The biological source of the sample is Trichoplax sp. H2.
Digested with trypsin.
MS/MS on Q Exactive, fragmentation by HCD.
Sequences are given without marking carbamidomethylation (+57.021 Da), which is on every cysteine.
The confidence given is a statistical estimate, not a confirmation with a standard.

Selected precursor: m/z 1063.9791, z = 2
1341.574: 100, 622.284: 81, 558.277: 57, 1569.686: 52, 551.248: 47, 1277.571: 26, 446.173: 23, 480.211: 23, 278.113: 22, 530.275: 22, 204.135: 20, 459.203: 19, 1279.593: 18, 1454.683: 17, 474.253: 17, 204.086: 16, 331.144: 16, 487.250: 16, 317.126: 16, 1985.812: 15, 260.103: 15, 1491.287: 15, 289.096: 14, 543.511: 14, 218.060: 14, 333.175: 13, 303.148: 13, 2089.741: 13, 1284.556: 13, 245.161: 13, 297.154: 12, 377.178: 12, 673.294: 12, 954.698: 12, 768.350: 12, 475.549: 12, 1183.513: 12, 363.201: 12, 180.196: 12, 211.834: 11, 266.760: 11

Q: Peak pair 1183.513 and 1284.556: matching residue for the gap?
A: The step is 101.043; threonine (T) has residue mass 101.048 and matches it.

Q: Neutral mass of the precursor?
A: It is 2125.944 Da, since (m/z − 1.00728) × 2 gives that value.

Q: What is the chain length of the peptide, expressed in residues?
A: Length: 21 residues.

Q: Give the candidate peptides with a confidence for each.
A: GAVCGIDLGTTNSCVAAM(ox)EGK 98%

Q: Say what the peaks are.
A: 204.135: y2, 333.175: y3, 480.211: y4, 551.248: y5, 622.284: y6, 1183.513: y11, 1284.556: y12, 1341.574: y13, 1569.686: y15, 558.277: b6, 673.294: b7, 487.250: y5-CH4SO, 1277.571: y13-CH4SO, 530.275: a6, 218.060: internal CG, 317.126: internal VCG, 331.144: internal AVC, 446.173: internal CGID

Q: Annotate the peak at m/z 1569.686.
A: What appears at m/z 1569.686 is y15, namely the last 15 residues (DLGTTNSCVAAMEGK), charge 1+.

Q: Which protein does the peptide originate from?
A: Uncharacterized protein (TRIADDRAFT_64372, B3SBY2, Trichoplax adhaerens), residues 11 to 31.

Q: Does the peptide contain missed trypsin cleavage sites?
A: No, none.

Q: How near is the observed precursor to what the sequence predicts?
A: -0.3 ppm, based on a calculated m/z of 1063.9794.